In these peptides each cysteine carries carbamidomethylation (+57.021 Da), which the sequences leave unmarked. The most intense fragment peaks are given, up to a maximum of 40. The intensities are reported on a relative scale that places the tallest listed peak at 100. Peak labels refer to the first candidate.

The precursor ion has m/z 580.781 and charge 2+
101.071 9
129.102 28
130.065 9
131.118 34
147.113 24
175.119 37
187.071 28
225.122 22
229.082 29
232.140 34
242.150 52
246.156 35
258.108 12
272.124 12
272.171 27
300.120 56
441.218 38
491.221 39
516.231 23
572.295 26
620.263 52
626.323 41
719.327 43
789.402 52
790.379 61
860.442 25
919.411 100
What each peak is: 175.119 y1; 232.140 y2; 491.221 y5; 620.263 y6; 719.327 y7; 919.411 y9; 242.150 b2; 225.122 b2-17; 258.108 internal QE; 101.071 imm(Q)
Peptide candidates:
1) LQEAVESGDGR (secure)
Matched intensity: 42% | Bond coverage: 6 of 10 | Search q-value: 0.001 | Species: Toxoplasma gondii | Residues whose order the peaks leave open: L1-Q2, E3-A4, S7-D9

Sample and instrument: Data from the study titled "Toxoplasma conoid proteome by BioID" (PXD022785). The sample was obtained from Toxoplasma gondii RH. Sample details: strain: RH Δku80 TATi; material: tachyzoites; treatment: biotin; dose: 150 µM; time: 24 h; medium: ED1 medium in human foreskin fibroblasts; extract: streptavidin pulldown. The protein sample was treated with trypsin for digestion. Recorded on Q Exactive.